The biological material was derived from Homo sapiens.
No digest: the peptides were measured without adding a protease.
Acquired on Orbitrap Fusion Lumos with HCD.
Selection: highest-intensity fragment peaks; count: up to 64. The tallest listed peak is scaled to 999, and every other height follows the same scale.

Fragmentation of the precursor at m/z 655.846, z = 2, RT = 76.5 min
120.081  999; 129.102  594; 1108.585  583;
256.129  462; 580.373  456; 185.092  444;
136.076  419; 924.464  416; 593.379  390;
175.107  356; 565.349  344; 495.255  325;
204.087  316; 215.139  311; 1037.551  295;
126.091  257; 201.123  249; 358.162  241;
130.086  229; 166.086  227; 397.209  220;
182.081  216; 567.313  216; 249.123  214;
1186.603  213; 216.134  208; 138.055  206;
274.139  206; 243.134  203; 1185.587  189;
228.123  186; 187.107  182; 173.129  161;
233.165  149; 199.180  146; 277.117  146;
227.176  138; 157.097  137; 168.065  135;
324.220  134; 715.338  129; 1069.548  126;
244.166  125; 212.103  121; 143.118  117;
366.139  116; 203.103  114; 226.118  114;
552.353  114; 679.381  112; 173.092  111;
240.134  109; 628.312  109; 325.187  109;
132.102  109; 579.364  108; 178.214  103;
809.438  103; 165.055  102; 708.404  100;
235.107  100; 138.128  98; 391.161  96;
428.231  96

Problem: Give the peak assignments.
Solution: y1 182.081, y3 397.209, y5 567.313, y7 809.438, y8 924.464, y9 1037.551, y10 1108.585, b2 203.103, b3 274.139, b2-H2O 185.092, b3-H2O 256.129, a2 175.107, int LDE 358.162, immonium Y 136.076

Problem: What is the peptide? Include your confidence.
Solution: TTALDELGLSKY
Confidence in the match: very high

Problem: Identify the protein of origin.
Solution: Carbamoyl-phosphate synthase [ammonia], mitochondrial (CPS1, P31327), residues 109 to 120.

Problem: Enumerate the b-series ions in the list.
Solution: b2 and b3.

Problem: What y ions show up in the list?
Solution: y1, y3, y5, y7, y8, y9 and y10.